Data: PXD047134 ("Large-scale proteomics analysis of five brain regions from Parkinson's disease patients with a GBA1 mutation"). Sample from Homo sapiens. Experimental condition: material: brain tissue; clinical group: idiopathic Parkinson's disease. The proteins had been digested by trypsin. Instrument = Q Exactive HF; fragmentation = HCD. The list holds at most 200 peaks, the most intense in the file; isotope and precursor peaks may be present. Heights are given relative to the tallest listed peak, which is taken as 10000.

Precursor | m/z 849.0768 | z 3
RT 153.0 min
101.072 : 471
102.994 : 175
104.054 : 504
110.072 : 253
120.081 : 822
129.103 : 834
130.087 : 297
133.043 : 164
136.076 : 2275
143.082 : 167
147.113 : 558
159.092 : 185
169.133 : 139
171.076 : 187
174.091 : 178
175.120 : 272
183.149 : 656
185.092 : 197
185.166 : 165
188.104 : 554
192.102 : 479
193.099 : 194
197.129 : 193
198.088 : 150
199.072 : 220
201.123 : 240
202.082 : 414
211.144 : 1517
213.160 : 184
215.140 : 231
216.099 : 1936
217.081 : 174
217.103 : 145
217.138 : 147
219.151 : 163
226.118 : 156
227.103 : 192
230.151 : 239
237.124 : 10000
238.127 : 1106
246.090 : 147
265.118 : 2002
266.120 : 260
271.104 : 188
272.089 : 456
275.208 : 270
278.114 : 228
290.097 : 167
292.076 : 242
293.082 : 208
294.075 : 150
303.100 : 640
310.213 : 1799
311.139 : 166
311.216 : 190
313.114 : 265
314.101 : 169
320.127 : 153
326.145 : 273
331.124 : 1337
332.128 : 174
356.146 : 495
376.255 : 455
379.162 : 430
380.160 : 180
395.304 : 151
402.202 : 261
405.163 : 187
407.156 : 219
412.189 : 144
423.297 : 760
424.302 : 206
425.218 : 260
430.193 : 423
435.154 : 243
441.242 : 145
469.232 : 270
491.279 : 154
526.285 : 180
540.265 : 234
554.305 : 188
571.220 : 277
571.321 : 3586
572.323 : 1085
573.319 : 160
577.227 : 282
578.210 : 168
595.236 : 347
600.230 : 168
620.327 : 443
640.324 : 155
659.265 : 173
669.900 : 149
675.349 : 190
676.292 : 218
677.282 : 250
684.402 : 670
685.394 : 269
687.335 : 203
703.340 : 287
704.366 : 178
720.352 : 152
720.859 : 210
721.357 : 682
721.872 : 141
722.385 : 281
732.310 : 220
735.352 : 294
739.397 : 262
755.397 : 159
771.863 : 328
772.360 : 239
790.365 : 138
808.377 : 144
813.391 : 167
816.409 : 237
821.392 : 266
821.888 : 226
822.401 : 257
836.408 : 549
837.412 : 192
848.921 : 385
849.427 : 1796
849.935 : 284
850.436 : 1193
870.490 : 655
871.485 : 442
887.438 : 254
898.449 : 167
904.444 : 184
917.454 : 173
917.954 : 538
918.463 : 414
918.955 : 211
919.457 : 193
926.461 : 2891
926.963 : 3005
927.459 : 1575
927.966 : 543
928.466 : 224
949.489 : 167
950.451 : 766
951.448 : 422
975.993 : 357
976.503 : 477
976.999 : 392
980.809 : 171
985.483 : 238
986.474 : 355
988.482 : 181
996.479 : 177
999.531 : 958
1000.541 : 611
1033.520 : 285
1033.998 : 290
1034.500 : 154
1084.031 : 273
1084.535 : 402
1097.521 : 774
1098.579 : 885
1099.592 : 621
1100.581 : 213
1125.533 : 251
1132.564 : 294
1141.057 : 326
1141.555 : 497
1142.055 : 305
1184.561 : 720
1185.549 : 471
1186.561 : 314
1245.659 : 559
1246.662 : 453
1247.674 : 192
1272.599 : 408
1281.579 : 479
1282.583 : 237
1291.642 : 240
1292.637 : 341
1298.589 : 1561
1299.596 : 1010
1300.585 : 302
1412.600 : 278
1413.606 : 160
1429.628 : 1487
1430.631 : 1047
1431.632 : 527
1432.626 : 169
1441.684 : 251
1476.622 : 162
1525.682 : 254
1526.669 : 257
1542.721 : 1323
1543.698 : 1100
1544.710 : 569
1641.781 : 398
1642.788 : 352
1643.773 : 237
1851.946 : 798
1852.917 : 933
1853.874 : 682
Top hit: TYNTDVPLVLMNSFNTDEDTKK
ID confidence: high
Monoisotopic mass: 2544.2054 Da; Precursor error: +1.3 ppm; Cleavages seen: 19 of 21
Fragment assignments: 104.054 (M immonium), 120.081 (F immonium), 129.103 (y1-18), 130.087 (y1-17), 136.076 (Y immonium), 147.113 (y1), 169.133 (internal VP-28), 183.149 (internal PL-28), 185.166 (internal LV-28), 188.104 (internal NT-28), 197.129 (internal VP), 198.088 (internal NT-18), 199.072 (internal TD-18), 202.082 (internal NS), 211.144 (internal PL), 213.160 (internal LV), 216.099 (internal NT), 217.081 (internal TD), 217.103 (internal NT M+1), 230.151 (internal TK), 237.124 (a2), 238.127 (a2 M+1), 246.090 (internal MN), 265.118 (b2), 266.120 (b2 M+1), 275.208 (y2), 278.114 (internal YN), 310.213 (internal VPL), 311.216 (internal VPL M+1), 313.114 (internal NTD-18), 331.124 (internal NTD), 332.128 (internal NTD M+1), 376.255 (y3), 379.162 (b3), 423.297 (internal PLVL), 424.302 (internal PLVL M+1), 430.193 (internal NTDV), 491.279 (y4), 577.227 (b5-18), 578.210 (b5-17), 595.236 (b5), 620.327 (y5), 676.292 (b6-18), 677.282 (b6-17), 735.352 (y6), 771.863 (y13^2), 772.360 (y13^2 M+1), 821.392 (y14^2), 821.888 (y14^2 M+1), 836.408 (y7), 837.412 (y7 M+1), 904.444 (b8), 917.454 (y16-18^2), 917.954 (y16-17^2), 918.463 (y16-17^2 M+1), 926.461 (y16^2), 926.963 (y16^2 M+1), 927.459 (y16^2 M+2), 927.966 (y16^2 M+3), 950.451 (y8), 951.448 (y8 M+1), 975.993 (y17^2), 976.503 (y17^2 M+1), 976.999 (y17^2 M+2), 986.474 (b9-17), 1033.520 (y18^2), 1084.031 (y19^2), 1084.535 (y19^2 M+1), 1097.521 (y9), 1098.579 (b10-18), 1141.057 (y20^2), 1141.555 (y20^2 M+1), 1142.055 (y20^2 M+2), 1184.561 (y10), 1281.579 (y11-17), 1282.583 (y11-17 M+1), 1298.589 (y11), 1299.596 (y11 M+1), 1412.600 (y12-17), 1413.606 (y12-17 M+1), 1429.628 (y12), 1430.631 (y12 M+1), 1431.632 (y12 M+2), 1432.626 (y12 M+3), 1525.682 (y13-17), 1542.721 (y13), 1641.781 (y14), 1642.788 (y14 M+1), 1851.946 (y16)